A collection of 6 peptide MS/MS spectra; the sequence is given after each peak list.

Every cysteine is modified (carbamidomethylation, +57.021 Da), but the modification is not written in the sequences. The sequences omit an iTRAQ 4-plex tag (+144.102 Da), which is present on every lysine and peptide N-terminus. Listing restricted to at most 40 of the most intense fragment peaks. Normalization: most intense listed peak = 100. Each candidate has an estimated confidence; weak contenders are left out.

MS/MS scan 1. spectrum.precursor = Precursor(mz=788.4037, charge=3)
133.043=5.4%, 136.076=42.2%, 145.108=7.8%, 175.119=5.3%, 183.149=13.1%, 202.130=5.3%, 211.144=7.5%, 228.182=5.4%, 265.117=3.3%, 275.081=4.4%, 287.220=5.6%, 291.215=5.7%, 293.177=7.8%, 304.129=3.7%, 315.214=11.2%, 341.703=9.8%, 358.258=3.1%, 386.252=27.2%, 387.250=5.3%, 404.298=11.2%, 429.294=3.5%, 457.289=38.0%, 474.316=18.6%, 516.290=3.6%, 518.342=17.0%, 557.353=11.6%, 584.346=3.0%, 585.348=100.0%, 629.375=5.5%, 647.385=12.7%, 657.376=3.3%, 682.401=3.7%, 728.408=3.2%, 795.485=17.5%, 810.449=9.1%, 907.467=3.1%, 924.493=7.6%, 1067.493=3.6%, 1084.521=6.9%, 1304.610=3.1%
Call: GIAAQPLYTGYCNYENKI
Conf.: 99%
Chemical formula: C101[13C]6H163N25[15N]2O31S
Mass error: +0.9 ppm
Protein's organism: Mus musculus
Order not fixed by the main ion series: Y8-T9, G10-Y11, K17-I18
Peak annotations: 133.04 is imm. C(cam); 136.08 is imm. Y; 145.11 is whole tag; 183.15 is internal PL-CO; 202.13 is b1; 211.14 is internal PL; 265.12 is internal YT; 275.08 is internal CN; 287.22 is a2; 315.21 is b2; 358.26 is a3; 386.25 is b3; 387.25 is internal NK; 404.30 is y2; 429.29 is a4; 457.29 is b4; 516.29 is internal ENK; 518.34 is y3; 557.35 is a5; 585.35 is b5; 629.38 is y4-H2O; 647.39 is y4; 682.40 is b6; 795.49 is b7; 810.45 is y5; 907.47 is y6-NH3; 924.49 is y6; 1067.49 is y7-NH3; 1084.52 is y7; 1304.61 is y9

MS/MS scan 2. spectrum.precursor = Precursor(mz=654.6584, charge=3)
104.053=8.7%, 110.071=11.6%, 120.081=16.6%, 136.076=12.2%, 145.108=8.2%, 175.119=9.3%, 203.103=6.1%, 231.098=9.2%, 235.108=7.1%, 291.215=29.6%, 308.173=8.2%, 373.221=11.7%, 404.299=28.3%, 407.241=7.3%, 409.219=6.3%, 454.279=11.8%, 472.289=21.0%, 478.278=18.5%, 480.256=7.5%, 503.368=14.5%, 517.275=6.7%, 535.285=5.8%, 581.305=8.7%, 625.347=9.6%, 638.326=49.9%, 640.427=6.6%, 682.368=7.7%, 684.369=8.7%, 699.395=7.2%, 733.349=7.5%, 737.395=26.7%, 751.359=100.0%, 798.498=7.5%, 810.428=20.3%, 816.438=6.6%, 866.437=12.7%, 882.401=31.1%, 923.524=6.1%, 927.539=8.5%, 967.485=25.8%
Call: STTTTDMITEVGTAFSR
Conf.: 99%
Chemical formula: C79[13C]3H136N21[15N]O31S
Mass error: +0.0 ppm
Protein's organism: Mus musculus
Order not fixed by the main ion series: S1-T4, T5-D6, F15-S16
Peak annotations: 104.05 is imm. M; 120.08 is imm. F; 145.11 is whole tag; 175.12 is y1; 203.10 is internal TT; 231.10 is internal TE; 235.11 is internal FS; 409.22 is y3; 480.26 is y4; 517.28 is b4-H2O; 535.29 is b4; 581.31 is y5; 638.33 is y6; 733.35 is b6-H2O; 737.40 is y7; 751.36 is b6; 866.44 is y8; 882.40 is b7; 967.49 is y9

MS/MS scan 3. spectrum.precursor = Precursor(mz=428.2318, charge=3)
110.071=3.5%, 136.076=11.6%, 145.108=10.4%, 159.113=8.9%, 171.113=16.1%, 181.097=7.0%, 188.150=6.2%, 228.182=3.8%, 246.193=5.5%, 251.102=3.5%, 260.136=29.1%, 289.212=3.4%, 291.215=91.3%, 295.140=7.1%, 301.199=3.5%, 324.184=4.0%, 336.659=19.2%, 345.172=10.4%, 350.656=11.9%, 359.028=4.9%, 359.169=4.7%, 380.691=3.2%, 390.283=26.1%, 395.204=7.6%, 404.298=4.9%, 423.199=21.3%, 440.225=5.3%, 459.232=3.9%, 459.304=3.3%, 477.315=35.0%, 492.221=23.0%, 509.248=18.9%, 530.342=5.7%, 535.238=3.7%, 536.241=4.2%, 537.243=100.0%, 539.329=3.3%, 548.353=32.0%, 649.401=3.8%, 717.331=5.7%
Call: DYNPTASVK
Conf.: 99%
Chemical formula: C51[13C]6H91N13[15N]2O18
Mass error: -5.7 ppm
Protein's organism: Mus musculus
Order not fixed by the main ion series: none
Peak annotations: 136.08 is imm. Y; 145.11 is whole tag; 260.14 is b1; 291.22 is y1; 390.28 is y2; 395.20 is a2; 423.20 is b2; 459.30 is y3-H2O; 477.32 is y3; 509.25 is a3; 530.34 is y4-H2O; 537.24 is b3; 548.35 is y4; 649.40 is y5; 717.33 is b5-H2O

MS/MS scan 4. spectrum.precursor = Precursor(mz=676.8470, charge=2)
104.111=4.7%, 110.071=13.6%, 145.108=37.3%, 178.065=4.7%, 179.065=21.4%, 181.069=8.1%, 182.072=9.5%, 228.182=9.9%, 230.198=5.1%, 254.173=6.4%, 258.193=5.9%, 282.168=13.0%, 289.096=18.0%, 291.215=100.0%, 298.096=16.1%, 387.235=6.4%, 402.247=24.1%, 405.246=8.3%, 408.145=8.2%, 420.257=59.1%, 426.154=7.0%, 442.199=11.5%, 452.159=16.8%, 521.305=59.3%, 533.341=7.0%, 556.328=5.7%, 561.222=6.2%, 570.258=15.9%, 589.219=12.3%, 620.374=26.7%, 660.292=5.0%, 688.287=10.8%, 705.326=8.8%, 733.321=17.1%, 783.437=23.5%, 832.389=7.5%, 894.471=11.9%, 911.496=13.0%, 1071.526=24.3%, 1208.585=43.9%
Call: HCQYVTEK
Conf.: 99%
Chemical formula: C53[13C]6H93N15[15N]2O17S
Mass error: -0.3 ppm
Protein's organism: Mus musculus
Order not fixed by the main ion series: none
Peak annotations: 110.07 is imm. H; 145.11 is whole tag; 254.17 is a1; 282.17 is b1; 289.10 is internal CQ; 291.22 is y1; 402.25 is y2-H2O; 420.26 is y2; 442.20 is b2; 452.16 is internal CQY; 521.31 is y3; 570.26 is b3; 620.37 is y4; 705.33 is a4; 733.32 is b4; 783.44 is y5; 832.39 is b5; 894.47 is y6-NH3; 911.50 is y6; 1071.53 is y7

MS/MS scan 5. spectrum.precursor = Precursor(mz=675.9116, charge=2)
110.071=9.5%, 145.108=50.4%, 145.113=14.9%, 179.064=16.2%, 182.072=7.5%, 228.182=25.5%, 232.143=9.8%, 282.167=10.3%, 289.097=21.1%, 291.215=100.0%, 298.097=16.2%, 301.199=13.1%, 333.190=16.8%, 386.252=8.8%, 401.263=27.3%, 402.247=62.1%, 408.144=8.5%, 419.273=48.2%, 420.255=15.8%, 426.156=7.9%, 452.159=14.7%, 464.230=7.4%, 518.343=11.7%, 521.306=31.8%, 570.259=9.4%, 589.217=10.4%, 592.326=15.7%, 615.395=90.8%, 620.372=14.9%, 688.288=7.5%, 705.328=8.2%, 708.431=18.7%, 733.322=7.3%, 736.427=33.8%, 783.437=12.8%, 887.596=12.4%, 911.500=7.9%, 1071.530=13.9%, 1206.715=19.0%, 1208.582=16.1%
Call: STMKPVQK
Conf.: 99%
Chemical formula: C51[13C]9H107N14[15N]3O15S
Mass error: +1.5 ppm
Protein's organism: Mus musculus
Order not fixed by the main ion series: none
Peak annotations: 145.11 is whole tag; 232.14 is b1; 291.22 is y1; 333.19 is b2; 401.26 is y2-H2O; 402.25 is y2-NH3; 419.27 is y2; 464.23 is b3; 518.34 is y3; 615.40 is y4; 708.43 is a4; 736.43 is b4; 887.60 is y5

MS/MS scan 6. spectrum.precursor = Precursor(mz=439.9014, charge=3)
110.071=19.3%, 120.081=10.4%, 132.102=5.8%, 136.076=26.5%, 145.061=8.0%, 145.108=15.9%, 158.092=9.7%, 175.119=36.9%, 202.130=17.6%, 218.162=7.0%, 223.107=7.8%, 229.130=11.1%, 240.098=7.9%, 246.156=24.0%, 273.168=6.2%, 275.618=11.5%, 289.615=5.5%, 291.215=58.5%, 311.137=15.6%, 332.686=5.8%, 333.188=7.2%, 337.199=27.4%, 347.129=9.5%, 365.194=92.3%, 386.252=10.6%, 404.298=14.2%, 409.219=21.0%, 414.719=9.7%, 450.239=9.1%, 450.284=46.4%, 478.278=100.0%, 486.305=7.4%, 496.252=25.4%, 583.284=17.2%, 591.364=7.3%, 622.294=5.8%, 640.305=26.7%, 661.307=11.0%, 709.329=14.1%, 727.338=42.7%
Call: GYLISGSSYAR
Conf.: 99%
Chemical formula: C56[13C]3H92N15[15N]O18
Mass error: -1.7 ppm
Protein's organism: Mus musculus
Order not fixed by the main ion series: none
Peak annotations: 136.08 is imm. Y; 145.06 is internal SG; 145.11 is whole tag; 158.09 is y1-NH3; 175.12 is y1; 202.13 is b1; 229.13 is y2-NH3; 246.16 is y2; 337.20 is a2; 365.19 is b2; 409.22 is y3; 450.28 is a3; 478.28 is b3; 496.25 is y4; 583.28 is y5; 591.36 is b4; 622.29 is y6-H2O; 640.31 is y6; 709.33 is y7-H2O; 727.34 is y7

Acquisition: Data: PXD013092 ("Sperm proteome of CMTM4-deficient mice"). Sample source (organism): Mus musculus. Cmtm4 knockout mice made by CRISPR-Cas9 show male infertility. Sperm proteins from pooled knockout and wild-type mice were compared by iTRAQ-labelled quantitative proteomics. The sample: material: sperm; itraq mix: Cmtm4 knockout and wild type. Enzyme: trypsin. Instrument: Q Exactive.